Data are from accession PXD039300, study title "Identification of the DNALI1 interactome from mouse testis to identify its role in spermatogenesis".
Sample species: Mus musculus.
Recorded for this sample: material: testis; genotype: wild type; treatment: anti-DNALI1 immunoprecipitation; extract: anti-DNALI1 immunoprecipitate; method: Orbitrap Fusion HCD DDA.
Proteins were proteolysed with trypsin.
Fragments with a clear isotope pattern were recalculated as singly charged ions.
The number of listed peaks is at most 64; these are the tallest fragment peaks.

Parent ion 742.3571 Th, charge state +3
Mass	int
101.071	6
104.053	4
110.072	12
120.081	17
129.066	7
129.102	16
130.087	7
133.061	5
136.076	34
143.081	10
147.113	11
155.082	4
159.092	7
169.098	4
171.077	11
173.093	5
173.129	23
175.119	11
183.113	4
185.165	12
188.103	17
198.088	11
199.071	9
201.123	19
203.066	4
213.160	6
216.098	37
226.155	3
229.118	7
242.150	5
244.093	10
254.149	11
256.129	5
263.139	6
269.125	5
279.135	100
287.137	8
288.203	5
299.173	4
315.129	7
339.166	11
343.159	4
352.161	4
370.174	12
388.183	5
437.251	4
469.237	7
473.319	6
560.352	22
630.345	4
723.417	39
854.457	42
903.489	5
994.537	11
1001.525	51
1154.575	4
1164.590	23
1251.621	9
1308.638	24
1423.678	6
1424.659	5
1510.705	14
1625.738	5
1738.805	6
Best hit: NTATVLDSDGSYFMYSK(+57.02)LR
ID confidence: 90%
Modifications: carbamidomethylation on K17
Elemental formula: C97H149N25O33S
Precursor mass error: +1.1 ppm
Share of listed intensity explained: 63%
Bonds covered: 17 of 18
Precursor neutral mass: 2224.049 Da
Ions assigned: 104.053 immonium M, 120.081 immonium F, 136.076 immonium Y, 155.082 internal TA-H2O, 173.093 internal TA, 173.129 internal TV-CO, 175.119 y1, 183.113 internal TV-H2O, 185.165 internal VL-CO, 188.103 a2, 198.088 b2-H2O, 199.071 b2-NH3, 201.123 internal TV, 203.066 internal DS, 213.160 internal VL, 216.098 b2, 229.118 internal LD, 269.125 b3-H2O, 287.137 b3, 288.203 y2, 370.174 b4-H2O, 388.183 b4, 469.237 b5-H2O, 473.319 y3, 560.352 y4, 723.417 y5, 854.457 y6, 1001.525 y7, 1164.590 y8, 1251.621 y9, 1308.638 y10, 1423.678 y11, 1510.705 y12, 1625.738 y13, 1738.805 y14